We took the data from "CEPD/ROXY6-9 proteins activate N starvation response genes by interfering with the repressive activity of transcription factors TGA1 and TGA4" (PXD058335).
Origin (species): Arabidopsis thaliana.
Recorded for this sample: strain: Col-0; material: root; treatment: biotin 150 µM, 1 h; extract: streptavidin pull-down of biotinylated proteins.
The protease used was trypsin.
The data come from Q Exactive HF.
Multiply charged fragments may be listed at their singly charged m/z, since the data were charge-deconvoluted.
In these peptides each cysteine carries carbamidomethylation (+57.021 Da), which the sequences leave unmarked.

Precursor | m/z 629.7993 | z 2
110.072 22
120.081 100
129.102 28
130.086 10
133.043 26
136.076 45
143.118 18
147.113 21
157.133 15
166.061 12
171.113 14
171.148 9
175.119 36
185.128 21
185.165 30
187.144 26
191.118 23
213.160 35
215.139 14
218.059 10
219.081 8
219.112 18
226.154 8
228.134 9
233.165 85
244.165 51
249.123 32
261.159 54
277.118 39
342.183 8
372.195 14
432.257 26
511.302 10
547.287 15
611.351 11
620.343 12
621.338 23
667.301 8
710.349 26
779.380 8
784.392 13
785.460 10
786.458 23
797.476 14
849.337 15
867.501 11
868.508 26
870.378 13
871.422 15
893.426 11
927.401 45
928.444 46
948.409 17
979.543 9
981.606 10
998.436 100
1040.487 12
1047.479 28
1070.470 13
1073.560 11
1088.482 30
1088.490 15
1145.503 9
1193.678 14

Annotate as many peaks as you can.
120.081 = imm F; 928.444 = y8; 136.076 = imm Y; 175.119 = y1; 1088.482 = y9; 133.043 = imm C(cam); 621.338 = y5; 143.118 = a2; 871.422 = y7; 547.287 = y4-NH3; 171.113 = b2; 1070.470 = y9-H2O; 784.392 = y6

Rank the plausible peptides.
VACGSYGELFR
Estimated confidence: 0.95
Probable co-eluting peptide: LFAGCYDGSLR (2+), giving 261.159 = b2; 432.257 = y4; 710.349 = y6; 870.378 = y7; 927.401 = y8; 998.436 = y9; 1145.503 = y10